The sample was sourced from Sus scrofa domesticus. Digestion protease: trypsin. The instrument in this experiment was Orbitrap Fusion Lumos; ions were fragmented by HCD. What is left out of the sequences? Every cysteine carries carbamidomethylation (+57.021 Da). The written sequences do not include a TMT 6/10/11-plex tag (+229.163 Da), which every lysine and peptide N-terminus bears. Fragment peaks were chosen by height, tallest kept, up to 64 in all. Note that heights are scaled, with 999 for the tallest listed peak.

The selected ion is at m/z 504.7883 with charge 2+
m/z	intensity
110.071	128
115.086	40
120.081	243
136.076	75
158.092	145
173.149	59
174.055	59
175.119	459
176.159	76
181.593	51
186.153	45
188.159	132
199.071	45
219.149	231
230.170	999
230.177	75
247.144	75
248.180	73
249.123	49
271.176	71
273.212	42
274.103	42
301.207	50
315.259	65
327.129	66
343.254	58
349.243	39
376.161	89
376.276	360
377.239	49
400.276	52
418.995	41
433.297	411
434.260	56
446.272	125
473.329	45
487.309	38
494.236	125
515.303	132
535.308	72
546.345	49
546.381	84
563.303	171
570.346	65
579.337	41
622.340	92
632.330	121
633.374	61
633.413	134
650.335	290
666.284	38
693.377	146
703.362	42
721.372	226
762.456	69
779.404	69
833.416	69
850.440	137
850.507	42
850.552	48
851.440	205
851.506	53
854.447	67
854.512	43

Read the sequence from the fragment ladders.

The 2+ precursor ion, m/z 504.7883, has neutral mass 1007.562 Da.

y-ion ladder, read starting at the C-terminus, from H2O plus a proton (19.018):
y1 175.119: +156.101 = R
y 446.272: +271.153 = a gap that this step does not resolve
y 632.330: +186.058 = possibly A + D, or E + G (order not shown)
What is left from the last y ion to MH+: 376.24 = F with the terminal +229.16

We read the b series from the N-terminus, starting from a proton (1.007):
b1 377.239: +376.232 = F with the terminal +229.16
b2 434.260: +57.021 = G
b3 563.303: +129.043 = E
b4 650.335: +87.032 = S
b5 721.372: +71.037 = A
Gap from the last b ion to MH+ - H2O: 269.19 = possibly L/I + R (order not shown)

Joining the ladders at b 721.372 and y 175.119: 113.09 = L/I

Calculated mass 1007.560 Da; matched peptide FGESALR. Note that the steps do not separate L from I.

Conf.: near certain, 99%
What each peak is: Imm-F at 120.081, y1-NH3 at 158.092, y1 at 175.119, whole tag at 230.170, y2-NH3 at 271.176, int. GES at 274.103, a1 at 349.243, b1 at 377.239, b2 at 434.260, y4 at 446.272, a3 at 535.308, b3 at 563.303, a4 at 622.340, y6 at 632.330, b4 at 650.335, a5 at 693.377, b5-H2O at 703.362, b5 at 721.372